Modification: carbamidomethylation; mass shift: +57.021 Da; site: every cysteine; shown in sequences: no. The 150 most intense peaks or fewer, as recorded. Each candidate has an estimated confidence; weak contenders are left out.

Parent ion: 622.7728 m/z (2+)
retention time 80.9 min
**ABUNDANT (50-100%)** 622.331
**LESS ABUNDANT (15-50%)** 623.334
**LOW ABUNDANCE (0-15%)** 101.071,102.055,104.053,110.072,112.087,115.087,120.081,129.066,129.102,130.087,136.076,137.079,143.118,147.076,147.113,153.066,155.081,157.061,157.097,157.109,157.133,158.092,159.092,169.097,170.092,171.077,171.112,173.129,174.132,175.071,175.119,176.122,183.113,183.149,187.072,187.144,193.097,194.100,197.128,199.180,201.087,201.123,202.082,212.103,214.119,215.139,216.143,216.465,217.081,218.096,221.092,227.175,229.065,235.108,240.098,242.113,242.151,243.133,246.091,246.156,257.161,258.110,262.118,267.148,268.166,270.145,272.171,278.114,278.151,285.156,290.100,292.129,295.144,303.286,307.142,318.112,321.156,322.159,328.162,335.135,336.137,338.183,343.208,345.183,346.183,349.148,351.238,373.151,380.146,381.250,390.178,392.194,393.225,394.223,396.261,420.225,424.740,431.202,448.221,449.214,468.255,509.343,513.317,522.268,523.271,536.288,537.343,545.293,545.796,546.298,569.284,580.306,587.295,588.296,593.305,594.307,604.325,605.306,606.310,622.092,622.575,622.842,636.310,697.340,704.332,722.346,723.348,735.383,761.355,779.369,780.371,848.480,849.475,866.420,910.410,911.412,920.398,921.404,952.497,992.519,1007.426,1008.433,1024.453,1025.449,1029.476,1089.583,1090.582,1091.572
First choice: GYNMGEAEFAR [99%]
Modifications: none
Molecular formula: C53H77N15O18S
Cleavages seen: 9 of 10
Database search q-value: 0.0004
Precursor neutral mass: 1243.531 Da
Peptide ends: one end was not made by the enzyme
Order taken from the database: G1-Y2
Fragment ions: 102.055 E immonium, 104.053 M immonium, 112.087 R-NH3 immonium, 120.081 F immonium, 136.076 Y immonium, 137.079 Y immonium isotope, 157.109 y1-H2O, 158.092 y1-NH3, 175.119 y1, 176.122 y1 isotope, 187.072 internal-GE, 193.097 a2, 194.100 a2 isotope, 201.087 internal-EA, 218.096 internal-NM-CO, 221.092 b2, 240.098 internal-GEA-H2O, 246.091 internal-NM, 246.156 y2, 258.110 internal-GEA, 278.114 internal-YN, 307.142 a3, 318.112 b3-NH3, 335.135 b3, 336.137 b3 isotope, 393.225 y3, 522.268 y4, 523.271 y4 isotope, 593.305 y5, 594.307 y5 isotope, 704.332 y6-H2O, 722.346 y6, 723.348 y6 isotope, 761.355 y7-H2O, 779.369 y7, 780.371 y7 isotope, 910.410 y8, 911.412 y8 isotope, 1007.426 y9-NH3, 1008.433 y9-NH3 isotope, 1024.453 y9, 1025.449 y9 isotope

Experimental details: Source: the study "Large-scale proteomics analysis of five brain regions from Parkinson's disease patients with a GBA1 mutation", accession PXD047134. This sample is of Homo sapiens origin. Recorded for this sample: material: brain tissue; clinical group: idiopathic Parkinson's disease. Digest: trypsin. Acquisition details: instrument Q Exactive HF, fragmentation HCD.